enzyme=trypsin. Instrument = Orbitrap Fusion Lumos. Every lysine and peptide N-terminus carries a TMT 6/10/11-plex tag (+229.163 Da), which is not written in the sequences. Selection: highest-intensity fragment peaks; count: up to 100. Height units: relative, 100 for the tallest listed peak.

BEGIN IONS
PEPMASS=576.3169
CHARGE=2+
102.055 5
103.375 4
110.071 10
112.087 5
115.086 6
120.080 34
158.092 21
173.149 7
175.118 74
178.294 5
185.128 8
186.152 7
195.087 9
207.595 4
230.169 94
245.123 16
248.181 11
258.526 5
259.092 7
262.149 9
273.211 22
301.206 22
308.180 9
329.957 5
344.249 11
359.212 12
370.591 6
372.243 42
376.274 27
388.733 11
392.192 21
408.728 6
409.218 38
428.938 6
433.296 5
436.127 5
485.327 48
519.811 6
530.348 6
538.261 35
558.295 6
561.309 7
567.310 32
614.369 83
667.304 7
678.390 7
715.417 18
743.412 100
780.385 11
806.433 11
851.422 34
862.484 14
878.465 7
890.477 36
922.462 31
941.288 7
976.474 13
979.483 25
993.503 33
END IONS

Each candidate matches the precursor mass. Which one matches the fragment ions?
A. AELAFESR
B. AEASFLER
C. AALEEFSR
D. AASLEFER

C; AALEEFSR. The counts of b and y ions that match are 7 for A, 3 for B, 13 for C and 5 for D.

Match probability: 99%
What each peak is: [(175.118, "y1"), (262.149, "y2"), (409.218, "y3"), (538.261, "y4"), (667.304, "y5"), (780.385, "y6"), (851.422, "y7"), (301.206, "b1"), (372.243, "b2"), (485.327, "b3"), (614.369, "b4"), (743.412, "b5"), (890.477, "b6"), (158.092, "y1-NH3"), (245.123, "y2-NH3"), (392.192, "y3-NH3"), (273.211, "a1"), (344.249, "a2"), (715.417, "a5"), (862.484, "a6"), (567.310, "parent-H2O^2"), (185.128, "internal AL"), (259.092, "internal EE"), (102.055, "imm(E)"), (112.087, "imm(R-NH3)"), (120.080, "imm(F)"), (230.169, "intact tag")]